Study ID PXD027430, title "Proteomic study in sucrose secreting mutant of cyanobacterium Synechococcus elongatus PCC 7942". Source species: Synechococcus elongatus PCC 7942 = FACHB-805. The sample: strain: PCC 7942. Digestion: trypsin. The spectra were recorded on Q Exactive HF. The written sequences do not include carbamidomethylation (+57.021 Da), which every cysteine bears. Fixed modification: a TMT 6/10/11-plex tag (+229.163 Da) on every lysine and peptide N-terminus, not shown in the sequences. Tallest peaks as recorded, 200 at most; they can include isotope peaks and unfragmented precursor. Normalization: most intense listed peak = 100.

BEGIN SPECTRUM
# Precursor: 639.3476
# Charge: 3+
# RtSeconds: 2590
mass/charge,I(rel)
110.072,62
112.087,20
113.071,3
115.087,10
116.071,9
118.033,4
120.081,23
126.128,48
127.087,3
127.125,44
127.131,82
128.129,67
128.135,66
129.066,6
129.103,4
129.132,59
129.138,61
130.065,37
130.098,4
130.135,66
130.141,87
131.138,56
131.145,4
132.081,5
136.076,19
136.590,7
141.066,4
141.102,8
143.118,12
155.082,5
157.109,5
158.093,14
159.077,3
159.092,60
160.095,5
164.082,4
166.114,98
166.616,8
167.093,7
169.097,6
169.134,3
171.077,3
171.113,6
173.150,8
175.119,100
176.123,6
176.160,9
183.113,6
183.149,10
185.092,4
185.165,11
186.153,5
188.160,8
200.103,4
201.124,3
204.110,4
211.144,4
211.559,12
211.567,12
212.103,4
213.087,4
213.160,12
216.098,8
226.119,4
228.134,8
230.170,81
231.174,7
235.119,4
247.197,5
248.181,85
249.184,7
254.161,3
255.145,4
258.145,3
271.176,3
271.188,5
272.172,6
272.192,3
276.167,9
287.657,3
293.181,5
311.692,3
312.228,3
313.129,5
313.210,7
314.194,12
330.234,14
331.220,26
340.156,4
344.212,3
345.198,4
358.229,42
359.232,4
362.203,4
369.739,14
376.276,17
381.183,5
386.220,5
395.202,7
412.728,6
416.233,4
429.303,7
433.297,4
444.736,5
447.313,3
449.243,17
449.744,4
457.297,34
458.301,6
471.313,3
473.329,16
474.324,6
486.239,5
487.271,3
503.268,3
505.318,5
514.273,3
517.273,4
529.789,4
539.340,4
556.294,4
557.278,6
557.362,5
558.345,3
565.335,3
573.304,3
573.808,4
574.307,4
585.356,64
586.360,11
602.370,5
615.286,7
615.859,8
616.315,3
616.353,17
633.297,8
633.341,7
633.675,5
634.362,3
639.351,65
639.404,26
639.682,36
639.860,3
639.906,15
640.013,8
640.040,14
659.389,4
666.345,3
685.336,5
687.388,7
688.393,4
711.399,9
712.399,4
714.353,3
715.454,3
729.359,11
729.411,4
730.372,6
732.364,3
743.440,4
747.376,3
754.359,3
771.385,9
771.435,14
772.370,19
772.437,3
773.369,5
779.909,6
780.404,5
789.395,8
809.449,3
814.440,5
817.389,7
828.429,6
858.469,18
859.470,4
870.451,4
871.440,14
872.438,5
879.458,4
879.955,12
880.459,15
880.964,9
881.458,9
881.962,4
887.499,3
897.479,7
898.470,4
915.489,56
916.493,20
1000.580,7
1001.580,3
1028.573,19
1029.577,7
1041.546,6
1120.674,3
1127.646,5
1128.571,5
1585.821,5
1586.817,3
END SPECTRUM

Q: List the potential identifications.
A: QVQWSGIVSQAGDRR (very strong)

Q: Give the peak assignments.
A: [(175.119, "y1"), (331.220, "y2"), (166.114, "y2^2"), (503.268, "y4"), (574.307, "y5"), (287.657, "y5^2"), (789.395, "y7"), (395.202, "y7^2"), (444.736, "y8^2"), (529.789, "y10^2"), (573.304, "y11^2"), (666.345, "y12^2"), (730.372, "y13^2"), (779.909, "y14^2"), (358.229, "b1"), (457.297, "b2"), (585.356, "b3"), (771.435, "b4"), (858.469, "b5"), (915.489, "b6"), (1028.573, "b7"), (1127.646, "b8"), (1585.821, "b13"), (157.109, "y1-H2O"), (158.093, "y1-NH3"), (313.210, "y2-H2O"), (314.194, "y2-NH3"), (486.239, "y4-NH3"), (556.294, "y5-H2O"), (557.278, "y5-NH3"), (685.336, "y6-NH3"), (771.385, "y7-H2O"), (772.370, "y7-NH3"), (870.451, "y8-H2O"), (871.440, "y8-NH3"), (1041.546, "y10-NH3"), (1128.571, "y11-NH3"), (897.479, "b6-H2O"), (898.470, "b6-NH3"), (330.234, "a1"), (429.303, "a2"), (557.362, "a3"), (743.440, "a4"), (887.499, "a6"), (1000.580, "a7"), (633.341, "prec-H2O^3"), (639.351, "prec^3"), (129.066, "internal AG"), (143.118, "internal GI-CO"), (171.113, "internal GI"), (185.165, "internal IV-CO"), (200.103, "internal QA"), (213.160, "internal IV"), (216.098, "internal SQ"), (228.134, "internal VQ"), (258.145, "internal SGI"), (112.087, "R-NH3 immonium"), (159.092, "W immonium"), (230.170, "whole tag"), (126.128, "tag reporter"), (127.125, "tag reporter"), (127.131, "tag reporter"), (128.129, "tag reporter"), (128.135, "tag reporter"), (129.132, "tag reporter"), (129.138, "tag reporter"), (130.135, "tag reporter"), (130.141, "tag reporter"), (131.138, "tag reporter"), (131.145, "tag reporter"), (160.095, "W immonium iso1"), (166.616, "y2^2 iso1"), (176.123, "y1 iso1"), (231.174, "whole tag iso1"), (359.232, "b1 iso1"), (458.301, "b2 iso1"), (573.808, "y11^2 iso1"), (586.360, "b3 iso1"), (633.675, "prec-H2O^3 iso1"), (639.682, "prec^3 iso1"), (640.013, "prec^3 iso2"), (772.437, "b4 iso1"), (773.369, "y7-NH3 iso1"), (780.404, "y14^2 iso1"), (859.470, "b5 iso1"), (872.438, "y8-NH3 iso1"), (916.493, "b6 iso1"), (1001.580, "a7 iso1"), (1029.577, "b7 iso1"), (1586.817, "b13 iso1")]

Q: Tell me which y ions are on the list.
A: y1, y2, y4, y5, y7, y8, y10, y11, y12, y13 and y14.

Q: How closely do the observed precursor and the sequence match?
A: The calculated m/z comes out at 639.3482, for an error of -0.9 ppm.